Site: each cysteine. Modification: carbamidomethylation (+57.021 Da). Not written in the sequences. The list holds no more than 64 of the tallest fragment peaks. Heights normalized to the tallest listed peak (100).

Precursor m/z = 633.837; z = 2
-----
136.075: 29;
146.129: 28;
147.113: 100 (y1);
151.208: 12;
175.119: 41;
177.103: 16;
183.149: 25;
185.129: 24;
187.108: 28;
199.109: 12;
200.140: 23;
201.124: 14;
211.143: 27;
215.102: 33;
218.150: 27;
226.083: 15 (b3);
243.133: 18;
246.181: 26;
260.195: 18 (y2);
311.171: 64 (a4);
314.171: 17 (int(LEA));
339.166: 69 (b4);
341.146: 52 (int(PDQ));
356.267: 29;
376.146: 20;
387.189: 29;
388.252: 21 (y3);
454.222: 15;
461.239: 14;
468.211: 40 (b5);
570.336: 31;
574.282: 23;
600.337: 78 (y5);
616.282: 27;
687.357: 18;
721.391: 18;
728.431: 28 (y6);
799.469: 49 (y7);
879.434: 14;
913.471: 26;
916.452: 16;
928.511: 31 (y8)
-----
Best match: AN(-17.03)GLEAKPDQIK
ID confidence: 70%

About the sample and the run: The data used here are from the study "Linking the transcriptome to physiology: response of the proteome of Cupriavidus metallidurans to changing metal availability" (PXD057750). The sample under study is from Cupriavidus metallidurans CH34. Sample conditions: medium: Tris-buffered mineral salt medium with sodium gluconate. Proteins were subjected to digestion with trypsin. Acquisition details: instrument Orbitrap Exploris 480, fragmentation HCD.